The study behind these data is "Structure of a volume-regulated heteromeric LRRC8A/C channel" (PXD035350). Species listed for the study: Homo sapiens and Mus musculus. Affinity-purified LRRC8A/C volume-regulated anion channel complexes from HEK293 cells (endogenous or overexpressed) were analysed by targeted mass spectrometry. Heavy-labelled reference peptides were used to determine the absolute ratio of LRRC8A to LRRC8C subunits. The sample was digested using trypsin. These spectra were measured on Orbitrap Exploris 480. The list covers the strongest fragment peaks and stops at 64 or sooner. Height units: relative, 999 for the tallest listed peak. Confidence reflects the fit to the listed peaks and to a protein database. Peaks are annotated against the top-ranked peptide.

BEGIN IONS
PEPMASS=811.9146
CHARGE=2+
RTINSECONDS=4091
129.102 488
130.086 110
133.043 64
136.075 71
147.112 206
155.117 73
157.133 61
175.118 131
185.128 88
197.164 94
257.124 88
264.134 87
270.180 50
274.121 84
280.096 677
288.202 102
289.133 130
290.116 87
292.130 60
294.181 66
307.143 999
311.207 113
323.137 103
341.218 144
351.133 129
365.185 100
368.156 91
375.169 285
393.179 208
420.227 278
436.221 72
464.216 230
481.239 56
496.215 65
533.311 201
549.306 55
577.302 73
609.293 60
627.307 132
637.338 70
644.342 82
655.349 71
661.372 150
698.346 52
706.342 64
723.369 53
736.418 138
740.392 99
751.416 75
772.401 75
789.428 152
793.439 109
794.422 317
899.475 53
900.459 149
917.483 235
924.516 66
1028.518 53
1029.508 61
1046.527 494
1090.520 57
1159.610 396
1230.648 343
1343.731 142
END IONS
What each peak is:
129.102	y1-H2O
130.086	y1-NH3
133.043	immonium C(cam)
147.112	y1
157.133	internal LA-CO
185.128	internal LA
257.124	internal QQ
274.121	internal IC(cam)
280.096	b2
289.133	y2-H2O
290.116	y2-NH3
307.143	y2
365.185	a3
375.169	b3-H2O
393.179	b3
420.227	y3
436.221	a4
464.216	b4
533.311	y4
549.306	a5
577.302	b5
644.342	y5-NH3
661.372	y5
706.342	b6
736.418	y12^2
772.401	y6-NH3
789.428	y6
900.459	y7-NH3
917.483	y7
1028.518	y8-H2O
1029.508	y8-NH3
1046.527	y8
1090.520	b9
1159.610	y9
1230.648	y10
1343.731	y11
First choice: C(triox)KLALEQQQLIC(cam)K (prob. 80%) / something unlisted (prob. 20%)
Neutral mass: 1621.815 Da